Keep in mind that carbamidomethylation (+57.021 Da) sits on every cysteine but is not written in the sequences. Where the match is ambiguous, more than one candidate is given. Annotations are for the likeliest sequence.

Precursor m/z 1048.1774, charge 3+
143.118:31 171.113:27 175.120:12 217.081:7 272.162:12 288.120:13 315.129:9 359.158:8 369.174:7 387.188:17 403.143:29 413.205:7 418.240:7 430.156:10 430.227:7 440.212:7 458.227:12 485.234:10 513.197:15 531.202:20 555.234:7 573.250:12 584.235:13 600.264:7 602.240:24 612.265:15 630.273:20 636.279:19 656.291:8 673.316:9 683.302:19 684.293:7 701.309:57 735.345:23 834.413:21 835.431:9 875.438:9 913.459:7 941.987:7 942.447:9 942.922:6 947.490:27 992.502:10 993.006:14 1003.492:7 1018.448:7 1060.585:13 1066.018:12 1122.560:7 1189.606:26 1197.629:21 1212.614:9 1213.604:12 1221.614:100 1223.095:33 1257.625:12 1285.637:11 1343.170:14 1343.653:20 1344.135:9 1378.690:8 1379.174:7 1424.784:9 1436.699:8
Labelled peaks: y1 +R at 175.120 | y5 at 636.279 | y6 +V at 735.345 | y7 +V at 834.413 | y8 +L at 947.490 | y9 +L at 1060.585 | y10 +H at 1197.629 | y12 +QV at 1424.784 | y16^2 at 913.459 | y17^2 +G at 941.987 | y18^2 +T at 992.502 | y19^2 +M(ox) at 1066.018 | y20^2 +L at 1122.560 | y22^2 +PT at 1221.614 | y24^2 +GA at 1285.637 | y25^2 +D at 1343.170 | y26^2 +A at 1378.690 | b2 +AV at 171.113 | b3 +T at 272.162 | b4 +D at 387.188 | b5 +A at 458.227 | b6 +D at 573.250 | b7 +G at 630.273 | b8 +A at 701.309 | y22-64^2 at 1189.606 | y22-18^2 at 1212.614 | b4-18 at 369.174 | b5-18 at 440.212 | b6-18 at 555.234 | b7-18 at 612.265 | b8-18 at 683.302 | a2 at 143.118 | a5 at 430.227 | a8 at 673.316 | int. TD at 217.081 | int. TDA at 288.120 | int. ADGA at 315.129 | y18^2 iso1 at 993.006
First choice: AVTDADGAPTLM(ox)TGTGQDQVHLLVVCTAER (confidence 99%)
PTMs: oxidation on M12
Theoretical neutral mass: 3141.5071 Da
Mass error: +1.1 ppm
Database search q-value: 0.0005
Stretches of unproven order: A1-V2, P9-T10, T15-D18, Q19-V20, C26-E29

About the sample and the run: Enzyme used for proteolysis: trypsin. Tandem mass spectra were obtained on Orbitrap Exploris 480 by means of HCD fragmentation.